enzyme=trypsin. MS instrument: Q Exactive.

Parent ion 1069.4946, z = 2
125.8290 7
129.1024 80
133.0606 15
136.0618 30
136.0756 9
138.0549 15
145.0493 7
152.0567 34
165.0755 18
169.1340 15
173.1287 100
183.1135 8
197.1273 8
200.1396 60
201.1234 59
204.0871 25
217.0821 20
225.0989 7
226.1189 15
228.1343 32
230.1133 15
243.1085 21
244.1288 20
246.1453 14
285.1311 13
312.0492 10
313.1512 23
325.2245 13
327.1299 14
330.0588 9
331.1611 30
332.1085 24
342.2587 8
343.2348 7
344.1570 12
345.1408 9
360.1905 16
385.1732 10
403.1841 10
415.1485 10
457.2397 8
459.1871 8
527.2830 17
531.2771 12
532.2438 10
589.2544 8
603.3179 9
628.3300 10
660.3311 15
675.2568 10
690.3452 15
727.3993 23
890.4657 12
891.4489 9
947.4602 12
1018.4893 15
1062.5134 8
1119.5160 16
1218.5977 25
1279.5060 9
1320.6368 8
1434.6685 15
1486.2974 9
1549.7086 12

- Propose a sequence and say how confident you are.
  TVSDKPVYGDGVTDDTQNIN, probability 0.99

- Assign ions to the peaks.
  y1 = 133.0606, y2 = 246.1453, y3 = 360.1905, b2 = 201.1234, b4 = 403.1841, b5 = 531.2771, b6 = 628.3300, b7 = 727.3993, b8 = 890.4657, b10 = 1062.5134, b11 = 1119.5160, b12 = 1218.5977, b13^2 = 660.3311, b14 = 1434.6685, b15 = 1549.7086, y2-18 = 228.1343, b2-18 = 183.1135, b4-18 = 385.1732, a2 = 173.1287, internal-SDK-18 = 313.1512, internal-KPV = 325.2245, internal-DTQ-18 = 327.1299, internal-SDK = 331.1611, internal-TDD = 332.1085, internal-TQN = 344.1570, internal-DTQ = 345.1408, internal-TQNI = 457.2397, internal-DTQN = 459.1871, internal-PVYGD = 532.2438, imm Y = 136.0756

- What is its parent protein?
  Exo-beta-1,3-glucanase, putative (AFUA_3G07520, Q4WWY2, Aspergillus fumigatus), residues 452 to 471.

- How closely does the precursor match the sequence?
  Theory gives m/z 1069.4978; the error is then -3.0 ppm.

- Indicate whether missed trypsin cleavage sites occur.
  No, none.